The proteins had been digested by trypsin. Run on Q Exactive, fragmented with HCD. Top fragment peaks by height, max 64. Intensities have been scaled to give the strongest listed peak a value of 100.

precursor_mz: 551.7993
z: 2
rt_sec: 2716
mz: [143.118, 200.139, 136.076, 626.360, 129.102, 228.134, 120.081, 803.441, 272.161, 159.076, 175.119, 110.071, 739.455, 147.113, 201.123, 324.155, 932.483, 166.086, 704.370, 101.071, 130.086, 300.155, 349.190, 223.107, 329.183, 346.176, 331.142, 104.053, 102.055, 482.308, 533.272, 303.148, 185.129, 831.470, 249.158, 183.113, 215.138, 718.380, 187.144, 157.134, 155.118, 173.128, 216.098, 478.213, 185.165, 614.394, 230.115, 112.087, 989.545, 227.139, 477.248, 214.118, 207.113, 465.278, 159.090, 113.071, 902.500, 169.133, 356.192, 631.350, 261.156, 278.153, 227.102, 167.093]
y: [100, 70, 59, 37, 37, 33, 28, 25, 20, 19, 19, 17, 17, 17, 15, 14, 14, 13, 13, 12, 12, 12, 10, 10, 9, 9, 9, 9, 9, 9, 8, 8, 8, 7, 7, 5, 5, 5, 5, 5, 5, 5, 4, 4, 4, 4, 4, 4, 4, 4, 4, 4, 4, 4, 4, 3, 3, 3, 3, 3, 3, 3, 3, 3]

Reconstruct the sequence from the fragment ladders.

The precursor m/z of 551.7993 at charge 2+ translates to a neutral mass of 1101.584 Da.

Here is the y series, read from the C-terminus and starting from water plus a proton (19.018):
y1 147.113: +128.095 = K
y2 278.153: +131.040 = M
y3 349.190: +71.037 = A
y4 477.248: +128.058 = Q
y6 704.370: +227.122 = a mass that would fit A + R, or L/I + N, or Q + V
y7 803.441: +99.071 = V
y8 932.483: +129.042 = E
Last y ion to MH+: 170.11 = L/I with the terminal +57.02

Putting the steps together: [Carbamidomethyl]-LEV[227.122 Da]QAMK. This is not a full sequence. Leu and Ile weigh the same, so both are written L.

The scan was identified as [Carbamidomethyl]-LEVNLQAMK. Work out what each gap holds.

Gap 227.122 -> NL (227.127)
Peptide mass: 1101.585 Da (calculated).

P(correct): 90%
Annotated peaks: y1 = 147.113, y2 = 278.153, y3 = 349.190, y4 = 477.248, y6 = 704.370, y7 = 803.441, y8 = 932.483, b2 = 300.155, y1-18 = 129.102, y1-17 = 130.086, a1 = 143.118, a2 = 272.161, QAM internal = 331.142, NLQ internal = 356.192, imm. Q = 101.071, imm. E = 102.055, imm. M = 104.053